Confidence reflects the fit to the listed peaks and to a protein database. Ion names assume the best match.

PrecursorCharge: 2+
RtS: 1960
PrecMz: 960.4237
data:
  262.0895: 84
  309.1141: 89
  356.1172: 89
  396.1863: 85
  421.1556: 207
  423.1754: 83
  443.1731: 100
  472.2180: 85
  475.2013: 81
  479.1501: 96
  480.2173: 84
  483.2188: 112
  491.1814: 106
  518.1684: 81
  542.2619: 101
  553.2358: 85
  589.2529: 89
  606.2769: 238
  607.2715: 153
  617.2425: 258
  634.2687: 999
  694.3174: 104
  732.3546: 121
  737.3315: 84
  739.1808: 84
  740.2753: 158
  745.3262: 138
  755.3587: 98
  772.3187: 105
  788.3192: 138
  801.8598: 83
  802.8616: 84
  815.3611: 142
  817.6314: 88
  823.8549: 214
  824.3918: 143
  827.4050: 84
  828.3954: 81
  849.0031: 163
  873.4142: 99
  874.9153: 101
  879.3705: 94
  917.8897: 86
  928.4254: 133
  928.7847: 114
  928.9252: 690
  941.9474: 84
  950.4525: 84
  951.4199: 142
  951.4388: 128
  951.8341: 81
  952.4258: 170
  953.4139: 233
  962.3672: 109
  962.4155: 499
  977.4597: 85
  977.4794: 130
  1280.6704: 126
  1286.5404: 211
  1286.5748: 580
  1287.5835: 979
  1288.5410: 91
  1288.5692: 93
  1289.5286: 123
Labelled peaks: 421.1556: b3 | 472.2180: internal PSLC(pam) | 518.1684: b4-NH3 | 542.2619: y4 | 617.2425: b5-NH3 | 634.2687: b5 | 815.3611: y7 | 823.8549: y14^2 | 873.4142: y15^2 | 928.4254: p-CH4SO^2 | 951.4199: p-H2O^2 | 1286.5748: y11
Proposed sequence: C(pam)VM(ox)NVPSLC(pam)GTDHTER
Est. probability: 90%
Lower-ranked matches: none in contention
Elemental formula: C76H126N24O28S3
Precursor mass error: -0.4 ppm
Backbone bonds with an ion: 6 of 15
Source protein: Protein kinase C beta type (PRKCB, P05771)
Location: 143-158
Protein's organism: Homo sapiens
Order taken from the database: N4-V5, P6-C9, G10-D12, H13-R16

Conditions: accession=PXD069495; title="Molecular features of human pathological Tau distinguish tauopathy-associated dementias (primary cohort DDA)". The sample originates from Homo sapiens. Experimental condition: material: cerebral cortex; clinical group: chronic traumatic encephalopathy; extract: sarkosyl-insoluble fraction. The peptides come from proteins digested with trypsin. The peptides were measured on timsTOF Pro.